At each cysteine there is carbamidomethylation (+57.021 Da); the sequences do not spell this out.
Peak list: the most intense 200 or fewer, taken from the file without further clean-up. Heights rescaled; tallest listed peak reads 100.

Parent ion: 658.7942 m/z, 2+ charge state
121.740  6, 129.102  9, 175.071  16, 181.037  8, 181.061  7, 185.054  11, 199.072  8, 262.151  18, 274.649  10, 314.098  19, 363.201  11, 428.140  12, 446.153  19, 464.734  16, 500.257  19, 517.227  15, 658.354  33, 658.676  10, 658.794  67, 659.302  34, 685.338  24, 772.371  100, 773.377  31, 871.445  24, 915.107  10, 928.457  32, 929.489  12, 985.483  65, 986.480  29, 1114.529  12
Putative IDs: {"DSEGGVSANHTSR": "near certain"}
Matched intensity: 81%
Taxon: Homo sapiens
Cleavage: one end was not made by the enzyme
Peak annotations: [(175.071, "a2"), (185.054, "b2-H2O"), (262.151, "y2"), (314.098, "b3-H2O"), (363.201, "y3"), (428.140, "b5-H2O"), (446.153, "b5"), (464.734, "y9^2"), (500.257, "y4"), (658.794, "prec^2"), (659.302, "prec^2 M+1"), (685.338, "y6"), (772.371, "y7"), (773.377, "y7 M+1"), (871.445, "y8"), (928.457, "y9"), (985.483, "y10"), (986.480, "y10 M+1"), (1114.529, "y11")]

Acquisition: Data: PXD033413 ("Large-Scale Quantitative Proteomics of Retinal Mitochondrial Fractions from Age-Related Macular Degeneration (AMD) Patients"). Taxon: Homo sapiens. The sample: material: retinal pigment epithelium, organelle-enriched fraction; clinical group: no AMD (Minnesota Grading System stage 1). The protease here was trypsin. Spectrometer: Orbitrap Fusion Lumos.